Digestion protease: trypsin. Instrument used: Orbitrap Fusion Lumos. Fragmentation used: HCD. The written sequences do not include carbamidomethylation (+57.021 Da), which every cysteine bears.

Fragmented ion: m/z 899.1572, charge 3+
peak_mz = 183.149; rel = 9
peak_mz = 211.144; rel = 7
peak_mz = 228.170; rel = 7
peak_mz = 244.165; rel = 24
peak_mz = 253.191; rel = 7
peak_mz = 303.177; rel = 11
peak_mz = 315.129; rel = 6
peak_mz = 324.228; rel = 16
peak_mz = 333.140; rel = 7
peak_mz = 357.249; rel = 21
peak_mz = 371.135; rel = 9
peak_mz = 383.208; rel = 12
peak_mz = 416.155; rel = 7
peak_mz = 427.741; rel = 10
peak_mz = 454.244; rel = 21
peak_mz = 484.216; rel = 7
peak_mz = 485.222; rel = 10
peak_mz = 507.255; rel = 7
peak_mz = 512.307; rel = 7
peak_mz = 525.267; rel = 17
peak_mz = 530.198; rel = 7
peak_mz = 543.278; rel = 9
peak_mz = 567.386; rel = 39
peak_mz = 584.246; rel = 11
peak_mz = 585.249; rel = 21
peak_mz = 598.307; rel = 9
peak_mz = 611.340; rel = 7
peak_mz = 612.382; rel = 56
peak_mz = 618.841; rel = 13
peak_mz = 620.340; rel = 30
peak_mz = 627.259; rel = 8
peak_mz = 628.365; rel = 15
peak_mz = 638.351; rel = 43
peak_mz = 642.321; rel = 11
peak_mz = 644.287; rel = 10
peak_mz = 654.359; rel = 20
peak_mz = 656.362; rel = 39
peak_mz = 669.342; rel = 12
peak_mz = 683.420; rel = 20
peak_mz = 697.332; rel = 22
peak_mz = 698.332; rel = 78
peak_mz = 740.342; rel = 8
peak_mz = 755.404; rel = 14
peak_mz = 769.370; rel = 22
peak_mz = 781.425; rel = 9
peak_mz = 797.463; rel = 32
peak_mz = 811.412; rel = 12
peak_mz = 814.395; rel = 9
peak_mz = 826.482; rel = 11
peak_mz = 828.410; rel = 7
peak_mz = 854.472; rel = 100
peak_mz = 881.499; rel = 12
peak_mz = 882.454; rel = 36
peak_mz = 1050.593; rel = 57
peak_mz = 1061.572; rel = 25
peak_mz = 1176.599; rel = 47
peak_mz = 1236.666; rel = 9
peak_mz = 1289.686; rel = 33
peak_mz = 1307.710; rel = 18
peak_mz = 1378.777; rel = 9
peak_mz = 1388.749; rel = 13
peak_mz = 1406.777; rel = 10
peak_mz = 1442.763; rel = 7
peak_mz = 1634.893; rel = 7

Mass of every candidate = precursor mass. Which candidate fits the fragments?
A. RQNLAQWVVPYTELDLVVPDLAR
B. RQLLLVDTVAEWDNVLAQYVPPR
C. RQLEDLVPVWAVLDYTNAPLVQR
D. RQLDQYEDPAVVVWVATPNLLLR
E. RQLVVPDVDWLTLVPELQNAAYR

RQLEDLVPVWAVLDYTNAPLVQR, option C.

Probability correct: 99%
Peak annotations: 183.149 (internal-PL-CO) | 211.144 (internal-PL) | 303.177 (y2) | 383.208 (internal-PVW) | 427.741 (b7 2+) | 454.244 (internal-PVWA) | 612.382 (y5) | 618.841 (b10 2+) | 642.321 (b5) | 654.359 (b11 2+) | 683.420 (y6) | 755.404 (b6) | 797.463 (y7) | 826.482 (a7) | 854.472 (b7) | 1050.593 (b9) | 1061.572 (y9) | 1176.599 (y10) | 1236.666 (b10) | 1289.686 (y11) | 1307.710 (b11) | 1378.777 (a12) | 1388.749 (y12) | 1406.777 (b12) | 1442.763 (y13-NH3) | 1634.893 (b14)